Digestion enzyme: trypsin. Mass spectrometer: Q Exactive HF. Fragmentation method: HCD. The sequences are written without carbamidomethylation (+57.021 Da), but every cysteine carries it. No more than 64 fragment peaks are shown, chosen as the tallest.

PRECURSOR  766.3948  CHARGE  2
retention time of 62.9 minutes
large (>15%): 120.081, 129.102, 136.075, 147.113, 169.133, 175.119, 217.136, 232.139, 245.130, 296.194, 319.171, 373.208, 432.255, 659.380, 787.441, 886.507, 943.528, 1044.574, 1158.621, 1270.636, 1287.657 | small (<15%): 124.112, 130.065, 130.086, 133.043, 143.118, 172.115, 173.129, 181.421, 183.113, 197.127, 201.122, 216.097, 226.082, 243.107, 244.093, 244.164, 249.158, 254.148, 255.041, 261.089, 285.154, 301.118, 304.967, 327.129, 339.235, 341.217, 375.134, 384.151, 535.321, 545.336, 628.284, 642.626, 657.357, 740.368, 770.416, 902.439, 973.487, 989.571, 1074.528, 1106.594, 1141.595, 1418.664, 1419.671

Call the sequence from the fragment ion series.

The precursor has m/z 766.3948 and charge 2+, which gives a neutral mass of 1530.775 Da.

y ladder from the C-terminus, baseline water + proton = 19.018:
y1 175.119: +156.101 = R
y2 232.139: +57.020 = G
y3 319.171: +87.032 = S
y4 432.255: +113.084 = L/I
y5 545.336: +113.081 = L/I
y6 659.380: +114.044 = N
y7 787.441: +128.061 = Q
y8 886.507: +99.066 = V
y9 943.528: +57.021 = G
y10 1044.574: +101.046 = T
y11 1158.621: +114.047 = N
y12 1287.657: +129.036 = E
Difference between MH+ and the last y ion: 244.13 = possibly F + P, or L/I + M

The steps fix [244.13 Da]ENTGVQNLLSGR, where a mass stands for residues that they leave open. Leu and Ile weigh the same, so both are written L.

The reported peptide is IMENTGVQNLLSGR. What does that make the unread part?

244.13 = IM (calculated 244.125)
The whole peptide comes to 1530.782 Da, against 1530.775 measured.

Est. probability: 99%
Assigned peaks:
  173.129 internal LS-CO
  175.119 y1
  183.113 internal LS-H2O
  201.122 internal LS
  216.097 internal NT
  217.136 a2
  226.082 internal EN-H2O
  232.139 y2
  243.107 internal QN
  244.093 internal EN
  245.130 b2
  261.089 internal ME
  285.154 internal GVQ
  319.171 y3
  341.217 internal NLL
  375.134 internal MEN
  432.255 y4
  545.336 y5
  659.380 y6
  770.416 y7-NH3
  787.441 y7
  886.507 y8
  943.528 y9
  1044.574 y10
  1141.595 y11-NH3
  1158.621 y11
  1270.636 y12-NH3
  1287.657 y12